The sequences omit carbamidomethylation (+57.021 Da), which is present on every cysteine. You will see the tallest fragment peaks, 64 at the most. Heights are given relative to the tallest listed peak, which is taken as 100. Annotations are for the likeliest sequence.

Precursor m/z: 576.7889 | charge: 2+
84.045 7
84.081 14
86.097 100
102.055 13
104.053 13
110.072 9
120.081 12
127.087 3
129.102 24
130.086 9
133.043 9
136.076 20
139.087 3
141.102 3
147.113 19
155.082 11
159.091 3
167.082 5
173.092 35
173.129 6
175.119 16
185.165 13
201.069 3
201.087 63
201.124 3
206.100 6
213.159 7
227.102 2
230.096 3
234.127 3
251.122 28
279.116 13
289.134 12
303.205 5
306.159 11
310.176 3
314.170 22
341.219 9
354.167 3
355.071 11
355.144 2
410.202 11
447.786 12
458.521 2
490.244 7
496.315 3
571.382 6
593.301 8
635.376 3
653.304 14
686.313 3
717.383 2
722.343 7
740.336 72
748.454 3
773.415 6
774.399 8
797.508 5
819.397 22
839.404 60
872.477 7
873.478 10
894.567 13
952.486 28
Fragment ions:
| m/z | ion |
|---|---|
| 84.045 | imm. E-H2O |
| 86.097 | imm. L/I |
| 102.055 | imm. E |
| 136.076 | imm. Y |
| 159.091 | imm. W |
| 173.092 | a2+ |
| 175.119 | y1+ |
| 185.165 | IV-CO internal |
| 201.087 | b2+ |
| 213.159 | IV internal |
| 314.170 | b3+ |
| 490.244 | y3+ |
| 653.304 | y4+ |
| 740.336 | y5+ |
| 839.404 | y6+ |
| 952.486 | y7+ |
Putative IDs:
1. AEIVSYWER | 99%
Calculated monoisotopic mass: 1151.5611 Da; Explained intensity: 55%; Bonds covered: 6 of 8

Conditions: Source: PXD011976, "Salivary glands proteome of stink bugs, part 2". The sample originates from Nezara viridula. Peptides were generated by digestion with trypsin. Which instrument? Q Exactive Plus.